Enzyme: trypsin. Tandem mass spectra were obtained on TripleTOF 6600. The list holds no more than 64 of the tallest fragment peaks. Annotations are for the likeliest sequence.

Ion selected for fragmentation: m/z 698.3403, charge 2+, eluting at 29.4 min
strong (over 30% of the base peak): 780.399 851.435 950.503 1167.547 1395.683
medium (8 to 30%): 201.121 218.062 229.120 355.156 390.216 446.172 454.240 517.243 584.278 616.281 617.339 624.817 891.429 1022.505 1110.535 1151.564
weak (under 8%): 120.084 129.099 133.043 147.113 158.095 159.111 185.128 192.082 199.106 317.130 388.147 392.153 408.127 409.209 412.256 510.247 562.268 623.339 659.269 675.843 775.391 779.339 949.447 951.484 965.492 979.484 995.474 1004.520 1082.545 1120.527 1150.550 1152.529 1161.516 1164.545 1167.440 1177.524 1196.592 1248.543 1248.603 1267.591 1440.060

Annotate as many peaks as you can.
y4	390.216
y6 +NL	617.339
y7 +Y	780.399
y8 +A	851.435
y9 +V	950.503
y10 +C(+57.02)	1110.535
y11 +G	1167.547
y11(2+)	584.278
b2 +DI	229.120
b4 +GC(+57.02)	446.172
b6 +VA	616.281
b7 +Y	779.339
b11	1164.545
y1-NH3	158.095
y11-NH3	1150.550
a2	201.121
internal GC(+57.02)V	317.130
C(cam) immonium	133.043

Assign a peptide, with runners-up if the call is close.
DIGC(+57.02)VAYNLGTGR (99%)